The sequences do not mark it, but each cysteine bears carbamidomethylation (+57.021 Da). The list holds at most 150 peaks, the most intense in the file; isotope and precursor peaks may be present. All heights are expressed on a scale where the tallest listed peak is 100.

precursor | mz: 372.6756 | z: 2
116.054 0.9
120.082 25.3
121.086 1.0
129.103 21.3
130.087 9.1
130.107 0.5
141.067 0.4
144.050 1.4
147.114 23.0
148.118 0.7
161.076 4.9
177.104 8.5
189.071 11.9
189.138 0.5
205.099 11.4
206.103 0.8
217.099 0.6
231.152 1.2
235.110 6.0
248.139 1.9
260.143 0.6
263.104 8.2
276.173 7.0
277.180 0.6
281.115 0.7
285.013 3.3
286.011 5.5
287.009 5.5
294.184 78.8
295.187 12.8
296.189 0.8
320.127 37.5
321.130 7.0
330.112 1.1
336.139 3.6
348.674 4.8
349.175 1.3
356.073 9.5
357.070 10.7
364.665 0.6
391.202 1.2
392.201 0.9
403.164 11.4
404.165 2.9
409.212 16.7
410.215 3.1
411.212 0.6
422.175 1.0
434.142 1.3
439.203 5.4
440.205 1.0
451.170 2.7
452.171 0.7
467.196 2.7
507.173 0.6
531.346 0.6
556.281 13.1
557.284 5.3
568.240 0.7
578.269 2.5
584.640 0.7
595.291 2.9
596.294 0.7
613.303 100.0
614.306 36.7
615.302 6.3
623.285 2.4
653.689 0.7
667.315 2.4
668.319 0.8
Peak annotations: 147.11 is y(1), 294.18 is y(2), 409.21 is y(3), 556.28 is y(4), 613.30 is y(5), 189.07 is b(2), 336.14 is b(3), 451.17 is b(4), 129.10 is y(1)-H2O, 130.09 is y(1)-NH3, 276.17 is y(2)-H2O, 391.20 is y(3)-H2O, 595.29 is y(5)-H2O, 161.08 is a(2), 177.10 is int. GF-CO, 205.10 is int. GF, 235.11 is int. FD-CO, 263.10 is int. FD, 320.13 is int. GFD, 467.20 is int. GFDF, 120.08 is imm. F, 121.09 is imm. F isotope, 130.11 is y(1)-H2O isotope, 148.12 is y(1) isotope, 206.10 is int. GF isotope, 295.19 is y(2) isotope, 296.19 is y(2) 2nd isotope, 321.13 is int. GFD isotope, 410.22 is y(3) isotope, 452.17 is b(4) isotope, 557.28 is y(4) isotope, 596.29 is y(5)-H2O isotope, 614.31 is y(5) isotope
Ranking:
1) MGFDFK: 0.99
PTMs: none; Formula: C35H49N7O9S; Precursor error: +7.2 ppm; Source protein: Baculoviral IAP repeat-containing protein 8 (BIRC8, Q96P09); Position in protein: 121-126; Organism: Homo sapiens; Precursor neutral mass: 743.337 Da; Residues the ladder does not order: none

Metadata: Species of origin: Homo sapiens. For digestion, trypsin was used. Peptide fragmentation: HCD.